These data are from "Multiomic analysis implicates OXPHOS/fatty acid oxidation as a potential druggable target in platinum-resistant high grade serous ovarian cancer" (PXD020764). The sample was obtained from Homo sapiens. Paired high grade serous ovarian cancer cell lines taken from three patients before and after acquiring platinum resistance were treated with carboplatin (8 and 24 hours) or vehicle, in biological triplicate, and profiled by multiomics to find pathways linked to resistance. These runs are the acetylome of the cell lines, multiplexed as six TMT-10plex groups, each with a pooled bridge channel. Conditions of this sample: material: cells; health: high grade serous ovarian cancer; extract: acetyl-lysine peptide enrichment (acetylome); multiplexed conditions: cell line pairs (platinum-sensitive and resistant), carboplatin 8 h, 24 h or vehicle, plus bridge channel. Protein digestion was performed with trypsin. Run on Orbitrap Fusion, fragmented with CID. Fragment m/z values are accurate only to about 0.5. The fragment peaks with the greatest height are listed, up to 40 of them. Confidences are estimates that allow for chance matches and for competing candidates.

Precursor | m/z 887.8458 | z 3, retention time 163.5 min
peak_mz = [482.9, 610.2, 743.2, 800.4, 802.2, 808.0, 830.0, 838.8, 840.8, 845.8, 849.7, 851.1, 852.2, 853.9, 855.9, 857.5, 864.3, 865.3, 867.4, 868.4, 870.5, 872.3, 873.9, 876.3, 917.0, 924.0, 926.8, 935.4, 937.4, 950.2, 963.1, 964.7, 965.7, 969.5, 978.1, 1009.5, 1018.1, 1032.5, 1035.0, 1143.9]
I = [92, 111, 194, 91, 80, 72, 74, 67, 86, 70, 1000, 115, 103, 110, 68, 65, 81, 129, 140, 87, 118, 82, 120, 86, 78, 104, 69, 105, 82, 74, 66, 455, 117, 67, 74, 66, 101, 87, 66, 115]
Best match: [TMT6plex]-HFLELLQFNINVPASVYAK[TMT6plex]
Match confidence: 90%
Mods: a TMT 6/10/11-plex tag on the N-terminus and a TMT 6/10/11-plex tag on K19
Precursor error: +2.2 ppm
Cleavages seen: 6 of 18
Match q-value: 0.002
Protein: Cyclin-Y-like protein 1 (CCNYL1, Q8N7R7)
Location: 275-293
Precursor neutral mass: 2660.516 Da
Order not shown by the fragments: H1-I10, A14-V16, Y17-A18
Fragment assignments: 849.7: b12(2+), 964.7: y7, 743.2: b10(2+), 867.4: y6, 965.7: y7 isotope, 1143.9: b18(2+), 610.2: y3, 482.9: y7(2+) or b6-H2O(2+), 800.4: b11(2+), 868.4: y6 isotope